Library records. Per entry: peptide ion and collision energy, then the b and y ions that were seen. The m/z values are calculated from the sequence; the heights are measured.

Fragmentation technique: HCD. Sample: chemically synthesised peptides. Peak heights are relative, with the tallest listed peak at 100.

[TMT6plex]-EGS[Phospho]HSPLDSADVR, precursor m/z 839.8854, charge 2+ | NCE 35
175.119	19	y1
274.187	100	y2
359.213	13	b1
389.214	2	y3
416.234	7	b2
460.251	3	y4
547.283	27	y5
662.310	2	y6
775.394	8	y7
872.447	11	y8
959.479	5	y9
1096.538	5	y10
1132.487	1	b8

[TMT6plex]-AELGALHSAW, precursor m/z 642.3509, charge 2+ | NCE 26
205.097	8	y1
276.134	1	y2
363.166	2	y3
430.250	3	b2
461.271	66	b7++
500.225	16	y4
504.787	100	b8++
540.306	66	b9++
543.334	2	b3
600.355	3	b4
613.309	3	y5
671.393	22	b5
784.477	58	b6
854.452	1	y8
921.536	8	b7

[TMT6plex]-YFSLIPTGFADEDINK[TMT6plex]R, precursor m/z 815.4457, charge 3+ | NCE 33
175.119	17	y1
266.692	4	y2++
380.256	51	y4++
393.234	27	b1
437.769	11	y5++
502.290	60	y6++
540.302	15	b2
559.804	4	y7++
595.322	4	y8++
627.334	32	b3
697.367	10	y10++
740.418	78	b4
747.891	4	y11++
796.418	100	y12++
852.960	15	y13++
853.502	96	b5
909.502	3	y14++
953.018	8	y15++
1003.573	13	y6
1026.552	8	y16++
1118.600	8	y7
1189.637	7	y8
1393.727	7	y10
1441.756	4	b11
1591.828	32	y12